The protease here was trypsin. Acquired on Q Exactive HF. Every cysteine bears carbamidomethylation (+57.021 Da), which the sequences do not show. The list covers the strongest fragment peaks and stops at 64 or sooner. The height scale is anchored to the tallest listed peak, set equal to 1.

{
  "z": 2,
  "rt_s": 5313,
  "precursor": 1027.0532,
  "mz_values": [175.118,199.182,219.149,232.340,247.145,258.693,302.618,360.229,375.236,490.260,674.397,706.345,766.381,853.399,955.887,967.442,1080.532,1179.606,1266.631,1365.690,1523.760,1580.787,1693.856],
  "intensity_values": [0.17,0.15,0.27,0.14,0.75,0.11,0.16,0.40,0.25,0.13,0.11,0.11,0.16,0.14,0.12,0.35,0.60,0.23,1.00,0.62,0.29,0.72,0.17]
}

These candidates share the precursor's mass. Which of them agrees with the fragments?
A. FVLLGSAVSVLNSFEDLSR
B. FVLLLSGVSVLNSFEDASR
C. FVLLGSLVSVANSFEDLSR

Answer: A

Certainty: 99%
Annotated peaks: 175.118: y1+ | 375.236: y3+ | 490.260: y4+ | 766.381: y6+ | 853.399: y7+ | 967.442: y8+ | 1080.532: y9+ | 1179.606: y10+ | 1266.631: y11+ | 1365.690: y12+ | 1523.760: y14+ | 1580.787: y15+ | 1693.856: y16+ | 247.145: b2+ | 360.229: b3+ | 219.149: a2+